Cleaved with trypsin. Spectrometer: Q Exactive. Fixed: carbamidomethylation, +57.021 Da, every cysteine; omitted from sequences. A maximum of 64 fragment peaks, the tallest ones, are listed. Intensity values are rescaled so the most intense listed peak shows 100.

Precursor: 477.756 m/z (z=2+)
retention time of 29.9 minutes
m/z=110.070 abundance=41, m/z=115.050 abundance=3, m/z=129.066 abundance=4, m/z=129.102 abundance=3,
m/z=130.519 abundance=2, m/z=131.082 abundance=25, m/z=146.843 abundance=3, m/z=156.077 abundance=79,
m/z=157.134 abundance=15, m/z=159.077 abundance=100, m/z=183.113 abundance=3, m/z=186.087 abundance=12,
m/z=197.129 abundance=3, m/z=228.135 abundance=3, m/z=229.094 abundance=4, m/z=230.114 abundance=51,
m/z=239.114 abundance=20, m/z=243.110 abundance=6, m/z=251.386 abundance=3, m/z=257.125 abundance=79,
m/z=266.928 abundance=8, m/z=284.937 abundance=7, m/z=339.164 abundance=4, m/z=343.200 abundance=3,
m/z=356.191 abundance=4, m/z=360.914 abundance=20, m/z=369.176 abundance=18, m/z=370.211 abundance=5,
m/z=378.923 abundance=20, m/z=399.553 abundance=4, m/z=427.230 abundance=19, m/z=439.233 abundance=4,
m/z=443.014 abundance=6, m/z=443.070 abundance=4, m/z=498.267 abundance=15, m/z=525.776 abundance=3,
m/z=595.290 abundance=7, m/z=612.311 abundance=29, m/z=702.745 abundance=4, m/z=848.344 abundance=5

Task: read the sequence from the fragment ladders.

Precursor neutral mass is 953.497 Da (m/z 477.756, charge state 2+).

y ladder, starting at 19.018 for water plus a proton, read from the C-terminus:
y1 156.077: +137.059 = H
y2 257.125: +101.048 = T
y3 370.211: +113.086 = L/I
y4 427.230: +57.019 = G
y5 498.267: +71.037 = A
y6 612.311: +114.044 = N
From: last y ion; to: whole peptide (MH+); difference: 342.19 = a gap, perhaps R + W

Series: b; read from: N-terminus; start: a proton (1.007):
b2 159.077: +158.070 = a gap, perhaps A + S, or G + T
b3 230.114: +71.037 = A
b4 343.200: +113.086 = L/I

That gives [gap 158.070]ALNAGLTH; these steps do not settle the rest. I and L are not distinguished.

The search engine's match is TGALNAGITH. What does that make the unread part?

The gap of 158.070 is TG, calculated 158.069.
Calculated mass 953.493 Da; observed 953.497 Da.

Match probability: 99%
Peaks accounted for: {"b2+": 159.077, "y1+": 156.077, "y2+": 257.125, "b3+": 230.114, "immonium H": 110.070, "y6+": 612.311, "a2+": 131.082, "y2-H2O+": 239.114, "y4+": 427.230, "y5+": 498.267, "NA internal": 186.087, "y6-NH3+": 595.290, "NAG internal": 243.110, "y3+": 370.211, "GA internal": 129.066, "b5-H2O+": 439.233, "GALN internal": 356.191, "b4+": 343.200, "LN internal": 228.135}